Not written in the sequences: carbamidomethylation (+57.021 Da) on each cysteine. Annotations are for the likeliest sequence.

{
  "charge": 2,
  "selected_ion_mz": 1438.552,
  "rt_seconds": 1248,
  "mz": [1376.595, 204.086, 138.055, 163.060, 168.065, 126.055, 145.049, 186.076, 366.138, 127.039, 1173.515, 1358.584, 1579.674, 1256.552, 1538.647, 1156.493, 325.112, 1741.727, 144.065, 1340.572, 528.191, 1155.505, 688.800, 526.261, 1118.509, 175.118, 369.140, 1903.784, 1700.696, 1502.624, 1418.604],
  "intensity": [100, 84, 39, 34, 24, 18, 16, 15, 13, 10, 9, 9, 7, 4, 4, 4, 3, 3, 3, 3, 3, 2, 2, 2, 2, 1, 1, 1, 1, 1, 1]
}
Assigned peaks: 138.055 HexNAc fragment oxonium, 144.065 HexNAc fragment oxonium, 168.065 HexNAc-2H2O oxonium, 175.118 y1, 186.076 HexNAc-H2O oxonium, 204.086 HexNAc oxonium, 366.138 HexHexNAc oxonium, 369.140 b3-18, 526.261 y4, 528.191 Hex2HexNAc oxonium, 688.800 Y1^2+, 1173.515 Y0, 1376.595 Y1, 1579.674 Y2, 1741.727 Y3, 1903.784 Y4
Shortlist:
1. EEQFN[Glycan:HexNAc2Hex8]STYR 90%
Mods: an N-glycan of composition HexNAc2Hex8 on N5
Molecular formula: C114H178N16O69
Matched intensity: 74%
Protein match: Immunoglobulin heavy constant gamma 4 (IGHG4, P01861)
Taxon: Homo sapiens
Order not fixed by the main ion series: E1-N5, S6-Y8

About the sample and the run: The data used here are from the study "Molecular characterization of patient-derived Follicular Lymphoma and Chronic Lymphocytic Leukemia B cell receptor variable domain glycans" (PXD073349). Organism of origin: Homo sapiens. The sample: material: B cell receptor immunoglobulin (gel band); isotype: IgG. Protein cleavage by trypsin. Acquired on Orbitrap Exploris 480.